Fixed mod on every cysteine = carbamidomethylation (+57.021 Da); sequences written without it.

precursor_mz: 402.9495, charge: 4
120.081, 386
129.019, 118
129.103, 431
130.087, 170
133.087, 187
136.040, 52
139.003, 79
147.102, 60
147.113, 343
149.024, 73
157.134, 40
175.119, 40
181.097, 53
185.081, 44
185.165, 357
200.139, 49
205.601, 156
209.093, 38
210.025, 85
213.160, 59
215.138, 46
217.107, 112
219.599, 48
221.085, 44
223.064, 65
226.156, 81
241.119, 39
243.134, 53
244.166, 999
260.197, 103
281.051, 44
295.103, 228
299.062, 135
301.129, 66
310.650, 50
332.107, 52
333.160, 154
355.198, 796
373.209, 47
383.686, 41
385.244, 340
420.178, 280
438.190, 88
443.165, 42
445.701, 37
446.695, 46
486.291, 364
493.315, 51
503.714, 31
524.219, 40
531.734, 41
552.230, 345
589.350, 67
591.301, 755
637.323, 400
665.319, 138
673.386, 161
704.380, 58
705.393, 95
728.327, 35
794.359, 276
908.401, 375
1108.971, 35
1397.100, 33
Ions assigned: y(1) +K = 147.11, y(2) +P = 244.17, y(3) +E = 373.21, y(4) +L = 486.29, b(2) +HY = 301.13, b(3) +H = 438.19, b(3)++ = 219.60, b(4) +N = 552.23, b(5) +I = 665.32, b(5)++ = 333.16, b(6) +E = 794.36, b(7) +N = 908.40, y(1)-H2O = 129.10, y(1)-NH3 = 130.09, y(2)-H2O = 226.16, y(3)-H2O = 355.20, b(3)-H2O = 420.18, b(7)-H2O++ = 445.70, a(5) = 637.32, internal TL = 215.14, internal IE = 243.13
Best match: HYHNIENNTLEPK (99%)
Elemental formula: C70H105N21O23; Calculated monoisotopic mass: 1607.7692 Da; Error: -0.2 ppm; Matched intensity: 55%; Cleavages seen: 10 of 12

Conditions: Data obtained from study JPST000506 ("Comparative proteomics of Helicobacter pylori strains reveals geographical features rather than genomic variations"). Recorded for this sample: organism: Helicobacter pylori. Proteins were digested with trypsin.